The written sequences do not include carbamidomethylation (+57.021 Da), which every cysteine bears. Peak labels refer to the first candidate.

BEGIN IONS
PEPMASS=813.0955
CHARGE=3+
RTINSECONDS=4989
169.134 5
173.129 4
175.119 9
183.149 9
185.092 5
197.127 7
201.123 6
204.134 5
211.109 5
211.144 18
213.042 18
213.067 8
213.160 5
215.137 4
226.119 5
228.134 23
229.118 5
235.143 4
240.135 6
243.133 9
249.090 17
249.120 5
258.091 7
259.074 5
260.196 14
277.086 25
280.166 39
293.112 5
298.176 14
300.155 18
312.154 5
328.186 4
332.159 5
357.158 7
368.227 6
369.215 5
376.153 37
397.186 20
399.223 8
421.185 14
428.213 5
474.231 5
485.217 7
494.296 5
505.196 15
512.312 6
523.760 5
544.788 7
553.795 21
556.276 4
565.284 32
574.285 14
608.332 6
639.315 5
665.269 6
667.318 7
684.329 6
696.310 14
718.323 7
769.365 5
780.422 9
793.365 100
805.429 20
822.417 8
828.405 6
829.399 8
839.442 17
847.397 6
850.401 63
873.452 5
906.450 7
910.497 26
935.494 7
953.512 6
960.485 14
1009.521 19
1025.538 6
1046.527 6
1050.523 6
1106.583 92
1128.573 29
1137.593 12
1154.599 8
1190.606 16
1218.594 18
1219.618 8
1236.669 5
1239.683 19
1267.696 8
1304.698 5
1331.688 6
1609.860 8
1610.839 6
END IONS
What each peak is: no ion series assigned
Peptide call: unidentified
Neutral mass: 2436.265 Da

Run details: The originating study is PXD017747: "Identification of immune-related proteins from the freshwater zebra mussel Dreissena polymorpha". The sample originates from Dreissena polymorpha. Protein cleavage by trypsin. The instrument used was Q Exactive HF.